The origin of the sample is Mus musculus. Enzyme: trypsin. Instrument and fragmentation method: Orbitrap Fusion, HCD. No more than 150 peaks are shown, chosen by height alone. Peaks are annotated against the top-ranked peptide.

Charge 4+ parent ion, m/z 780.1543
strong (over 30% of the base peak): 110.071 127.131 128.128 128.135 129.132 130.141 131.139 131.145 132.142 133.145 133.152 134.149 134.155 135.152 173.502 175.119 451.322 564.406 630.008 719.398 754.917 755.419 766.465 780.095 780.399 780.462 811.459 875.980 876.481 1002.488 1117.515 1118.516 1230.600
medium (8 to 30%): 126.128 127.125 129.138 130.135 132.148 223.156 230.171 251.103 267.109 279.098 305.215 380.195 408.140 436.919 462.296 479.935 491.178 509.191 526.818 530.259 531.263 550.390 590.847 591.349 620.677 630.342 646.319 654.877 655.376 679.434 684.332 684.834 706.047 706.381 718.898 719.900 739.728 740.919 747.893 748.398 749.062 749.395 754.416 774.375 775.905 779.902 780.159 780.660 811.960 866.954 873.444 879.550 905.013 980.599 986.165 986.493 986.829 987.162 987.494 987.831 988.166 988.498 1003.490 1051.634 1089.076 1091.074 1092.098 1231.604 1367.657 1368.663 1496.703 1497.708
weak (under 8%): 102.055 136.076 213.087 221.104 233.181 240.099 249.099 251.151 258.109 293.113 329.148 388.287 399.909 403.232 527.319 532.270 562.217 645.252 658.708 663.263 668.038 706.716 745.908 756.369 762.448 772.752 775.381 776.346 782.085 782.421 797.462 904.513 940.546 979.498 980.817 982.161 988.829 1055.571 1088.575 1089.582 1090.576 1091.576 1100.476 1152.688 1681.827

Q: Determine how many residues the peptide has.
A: A total of 21 residues.

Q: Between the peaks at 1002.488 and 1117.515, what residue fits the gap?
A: The residue mass of aspartate (D) is 115.027, which matches the gap of 115.027.

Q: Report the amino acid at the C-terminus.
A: R = arginine.

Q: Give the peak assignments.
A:
102.055 → E immonium
110.071 → H immonium
126.128 → reporter
127.125 → reporter
127.131 → reporter
128.128 → reporter
128.135 → reporter
129.132 → reporter
129.138 → reporter
130.135 → reporter
130.141 → reporter
131.139 → reporter
131.145 → reporter
132.142 → reporter
132.148 → reporter
133.145 → reporter
133.152 → reporter
134.149 → reporter
134.155 → reporter
135.152 → reporter
175.119 → y1
223.156 → HI-CO internal
240.099 → EQ-H2O internal
249.099 → EH-H2O internal
251.151 → HI internal
258.109 → EQ internal
267.109 → EH internal
305.215 → intact tag
329.148 → QEA internal
380.195 → IEH internal
403.232 → y3
462.296 → b3^2
526.818 → b4^2
527.319 → b4^2 M+1
590.847 → b5^2
591.349 → b5^2 M+1
630.008 → b11^3
630.342 → b11^3 M+1
646.319 → y5
654.877 → b6^2
655.376 → b6^2 M+1
684.332 → y11^2
684.834 → y11^2 M+1
706.047 → b13^3
706.381 → b13^3 M+1
706.716 → b13^3 M+2
719.398 → b7^2
719.900 → b7^2 M+1
745.908 → b8-H2O^2
749.062 → b14^3
749.395 → b14^3 M+1
754.917 → b8^2
755.419 → b8^2 M+1
756.369 → y6-H2O
774.375 → y6
775.381 → y6 M+1
775.905 → precursor-NH3^4
780.159 → precursor^4
782.085 → b15^3
782.421 → b15^3 M+1
811.459 → b9^2
811.960 → b9^2 M+1
873.444 → y7
875.980 → b10^2
876.481 → b10^2 M+1
1002.488 → y8
1003.490 → y8 M+1
1117.515 → y9
1118.516 → y9 M+1
1230.600 → y10
1231.604 → y10 M+1
1367.657 → y11
1368.663 → y11 M+1
1496.703 → y12
1497.708 → y12 M+1

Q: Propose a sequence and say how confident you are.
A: (tmtpro)-GEK(tmtpro)EQQEAIEHIDEVQNEIDR
Conf.: very strong
Close rivals: none

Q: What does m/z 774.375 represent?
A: The peak at m/z 774.375 comes from y6, that is, the last 6 residues (QNEIDR), charge 1+.

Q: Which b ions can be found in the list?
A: b3, b4, b5, b6, b7, b8, b9, b10, b11, b13, b14 and b15.

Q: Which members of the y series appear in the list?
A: y1, y3, y5, y6, y7, y8, y9, y10, y11 and y12.